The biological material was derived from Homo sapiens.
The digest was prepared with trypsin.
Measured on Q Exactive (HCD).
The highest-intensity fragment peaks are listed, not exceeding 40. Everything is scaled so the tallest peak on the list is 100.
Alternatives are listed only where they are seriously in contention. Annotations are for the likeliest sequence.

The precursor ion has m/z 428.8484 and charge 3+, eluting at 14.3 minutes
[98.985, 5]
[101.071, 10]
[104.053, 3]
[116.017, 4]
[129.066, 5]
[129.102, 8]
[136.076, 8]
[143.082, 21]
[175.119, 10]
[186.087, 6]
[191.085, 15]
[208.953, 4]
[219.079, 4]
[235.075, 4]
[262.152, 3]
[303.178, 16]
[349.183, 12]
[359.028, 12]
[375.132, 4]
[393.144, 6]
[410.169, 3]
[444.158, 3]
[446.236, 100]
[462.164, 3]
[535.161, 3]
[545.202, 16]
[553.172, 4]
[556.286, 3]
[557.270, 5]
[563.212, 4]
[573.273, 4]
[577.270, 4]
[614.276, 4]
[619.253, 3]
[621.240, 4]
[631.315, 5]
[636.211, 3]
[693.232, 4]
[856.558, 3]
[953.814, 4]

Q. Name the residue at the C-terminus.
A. Arginine, i.e. R.

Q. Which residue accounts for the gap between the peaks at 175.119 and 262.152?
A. Spacing 87.033 -> serine (S), residue mass 87.032.

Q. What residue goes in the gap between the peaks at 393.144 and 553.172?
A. It works out to 160.028, which fits cysteine (C) with carbamidomethylation (residue mass 160.031).

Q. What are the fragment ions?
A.
  101.071 Q immonium
  104.053 M immonium
  175.119 y1
  186.087 int. GQ
  235.075 b2
  262.152 y2
  349.183 y3
  375.132 b4-H2O
  393.144 b4
  446.236 y4
  535.161 b5-H2O
  553.172 b5
  556.286 y5-H2O
  557.270 y5-NH3
  631.315 y6
  636.211 b6-H2O
  693.232 b7-H2O

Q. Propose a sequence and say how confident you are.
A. M(+15.99)SGTC(+57.02)TGQPSSR (confidence 0.99)

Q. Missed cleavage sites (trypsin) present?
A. None were missed.

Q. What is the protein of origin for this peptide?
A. Partner and localizer of BRCA2 (PALB2, Q86YC2), residues 465 to 476.

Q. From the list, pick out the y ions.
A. y1, y2, y3, y4 and y6.

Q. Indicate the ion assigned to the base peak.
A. The identity of the m/z 446.236 peak is y4: the last 4 residues (PSSR), charge 1+.